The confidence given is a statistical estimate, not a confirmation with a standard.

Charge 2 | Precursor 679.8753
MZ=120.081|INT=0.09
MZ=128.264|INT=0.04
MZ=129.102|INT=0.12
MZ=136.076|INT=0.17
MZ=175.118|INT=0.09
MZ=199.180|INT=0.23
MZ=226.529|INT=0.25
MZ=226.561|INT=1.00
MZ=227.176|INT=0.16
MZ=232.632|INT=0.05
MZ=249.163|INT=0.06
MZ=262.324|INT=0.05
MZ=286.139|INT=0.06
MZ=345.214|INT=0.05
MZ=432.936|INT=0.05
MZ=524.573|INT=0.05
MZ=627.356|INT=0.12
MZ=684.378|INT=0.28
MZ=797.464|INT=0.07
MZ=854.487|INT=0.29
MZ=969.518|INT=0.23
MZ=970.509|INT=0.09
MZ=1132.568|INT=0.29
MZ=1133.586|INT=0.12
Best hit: ILYDGLGPNALGR
Certainty: 99%
Calculated monoisotopic mass: 1357.7354 Da
Error: +0.5 ppm
Share of listed intensity explained: 50%
Bond coverage: 7 of 12
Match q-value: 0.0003
Measured neutral mass: 1357.736 Da
Stretches of unproven order: P8-G12
Fragment matches:
175.118	y1
627.356	y6
684.378	y7
797.464	y8
854.487	y9
969.518	y10
1132.568	y11
227.176	b2
199.180	a2
286.139	internal-DGL
136.076	imm. Y

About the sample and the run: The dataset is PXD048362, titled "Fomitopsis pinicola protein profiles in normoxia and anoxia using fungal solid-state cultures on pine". Taxonomy: Fomitopsis pinicola. For digestion, trypsin was used. The peptides were measured on Orbitrap Exploris 480.